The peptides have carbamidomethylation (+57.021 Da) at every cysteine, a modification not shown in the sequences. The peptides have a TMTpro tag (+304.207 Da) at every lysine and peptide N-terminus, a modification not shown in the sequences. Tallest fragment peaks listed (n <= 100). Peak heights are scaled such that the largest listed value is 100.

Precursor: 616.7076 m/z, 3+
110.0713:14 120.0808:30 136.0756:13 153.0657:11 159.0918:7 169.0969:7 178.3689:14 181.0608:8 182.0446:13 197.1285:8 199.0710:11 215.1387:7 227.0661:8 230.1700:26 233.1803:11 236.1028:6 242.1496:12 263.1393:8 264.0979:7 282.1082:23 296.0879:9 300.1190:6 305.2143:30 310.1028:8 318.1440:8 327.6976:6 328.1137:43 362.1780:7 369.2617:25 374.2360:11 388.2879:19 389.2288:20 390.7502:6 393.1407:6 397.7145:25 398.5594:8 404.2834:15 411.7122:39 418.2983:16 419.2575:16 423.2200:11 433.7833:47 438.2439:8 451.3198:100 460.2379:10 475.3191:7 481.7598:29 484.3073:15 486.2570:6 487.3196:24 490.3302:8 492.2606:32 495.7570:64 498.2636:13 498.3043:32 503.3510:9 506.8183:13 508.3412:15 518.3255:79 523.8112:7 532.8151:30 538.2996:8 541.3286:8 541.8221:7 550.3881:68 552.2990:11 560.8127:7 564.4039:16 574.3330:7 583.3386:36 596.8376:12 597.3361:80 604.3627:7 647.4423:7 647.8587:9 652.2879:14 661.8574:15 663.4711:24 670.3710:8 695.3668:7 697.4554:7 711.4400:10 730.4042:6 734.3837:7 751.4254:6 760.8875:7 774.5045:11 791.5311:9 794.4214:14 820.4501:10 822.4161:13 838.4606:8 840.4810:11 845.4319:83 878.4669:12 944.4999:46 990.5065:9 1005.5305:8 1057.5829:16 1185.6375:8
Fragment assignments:
451.3198: y1
845.4319: b5
518.3255: b2
550.3881: y2
944.4999: b6
328.1137: internal PDD
305.2143: whole tag
663.4711: y3
419.2575: b1
1057.5829: b7
774.5045: y4-NH3
791.5311: y4
490.3302: a2
1185.6375: b8
730.4042: b4
Top candidate: NVPDDVLQLVK
Est. probability: 99%
Other possibilities: -
Mods: only the fixed ones | Monoisotopic mass: 1847.1013 Da | Precursor mass error: -0.2 ppm | Backbone bonds with an ion: 9 of 10 | Protein: Dipeptidase 1 (Dpep1, P31428) | Position in protein: 247-257 | Neutral mass: 1847.101 Da | Residues whose order the peaks leave open: P3-D4

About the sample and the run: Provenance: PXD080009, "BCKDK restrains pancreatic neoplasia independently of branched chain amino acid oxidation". The sample derives from Mus musculus. The sample: material: pancreas tissue; extract: phosphopeptide enrichment (Fe-NTA). Enzymatic digestion was performed using trypsin. Spectra were recorded on Orbitrap Fusion Lumos using HCD fragmentation.